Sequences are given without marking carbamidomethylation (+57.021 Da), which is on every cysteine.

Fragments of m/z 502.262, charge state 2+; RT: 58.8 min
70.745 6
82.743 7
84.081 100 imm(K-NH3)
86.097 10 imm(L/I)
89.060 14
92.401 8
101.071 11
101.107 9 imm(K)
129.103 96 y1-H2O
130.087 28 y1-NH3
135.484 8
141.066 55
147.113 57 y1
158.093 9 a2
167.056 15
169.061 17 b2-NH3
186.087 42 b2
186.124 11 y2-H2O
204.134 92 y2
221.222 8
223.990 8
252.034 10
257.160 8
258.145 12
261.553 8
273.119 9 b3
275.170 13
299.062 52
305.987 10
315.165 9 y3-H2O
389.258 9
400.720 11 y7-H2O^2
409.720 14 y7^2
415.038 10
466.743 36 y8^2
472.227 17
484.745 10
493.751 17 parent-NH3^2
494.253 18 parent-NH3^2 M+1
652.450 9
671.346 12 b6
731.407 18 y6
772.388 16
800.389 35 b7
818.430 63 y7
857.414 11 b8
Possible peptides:
  ANSLREEGK: 99%
Chemical formula: C40H70N14O16; Calculated monoisotopic mass: 1002.5094 Da; Bonds covered: 6 of 8; Protein: Lysine--tRNA ligase (lysS, P56126); Protein's organism: Helicobacter pylori; Observed mass: 1002.509 Da

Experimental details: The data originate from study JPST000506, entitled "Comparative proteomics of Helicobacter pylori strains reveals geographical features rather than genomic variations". The sample: organism: Helicobacter pylori. The protease used was trypsin.